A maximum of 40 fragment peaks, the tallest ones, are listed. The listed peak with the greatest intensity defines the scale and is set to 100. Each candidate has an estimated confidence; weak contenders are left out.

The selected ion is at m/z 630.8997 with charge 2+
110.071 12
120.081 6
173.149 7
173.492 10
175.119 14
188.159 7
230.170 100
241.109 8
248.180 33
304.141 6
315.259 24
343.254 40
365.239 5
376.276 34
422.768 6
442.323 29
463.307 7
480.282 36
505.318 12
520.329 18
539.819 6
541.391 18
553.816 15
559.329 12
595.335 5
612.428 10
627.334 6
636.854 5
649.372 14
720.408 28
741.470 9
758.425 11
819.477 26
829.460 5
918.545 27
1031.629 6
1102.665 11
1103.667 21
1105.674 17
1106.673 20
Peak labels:
  376.276 y1 +K(tmt)
  463.307 y2 +S
  520.329 y3 +G
  649.372 y4 +E
  720.408 y5 +A
  819.477 y6 +V
  918.545 y7 +V
  343.254 b1 +(tmt)-I
  442.323 b2 +V
  541.391 b3 +V
  612.428 b4 +A
  741.470 b5 +E
  315.259 a1
  230.170 cleaved tag
Top hit: (tmt)-IVVAEGSK(tmt)
Probability: 99%
Not ruled out: -
PTMs: a TMT 6/10/11-plex tag on the N-terminus and a TMT 6/10/11-plex tag on K8
Formula: C51[13C]8H103N11[15N]2O16
Theoretical neutral mass: 1259.7855 Da
Share of listed intensity explained: 56%
Cleavages seen: 7 of 7
Measured neutral mass: 1259.785 Da
Order taken from the database: none

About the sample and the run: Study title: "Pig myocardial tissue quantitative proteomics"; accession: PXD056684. This sample is of Sus scrofa domesticus origin. Experimental condition: strain: Large White; material: myocardial tissue. The proteins had been digested by trypsin. Fragmentation was carried out by HCD, with Orbitrap Fusion as the instrument.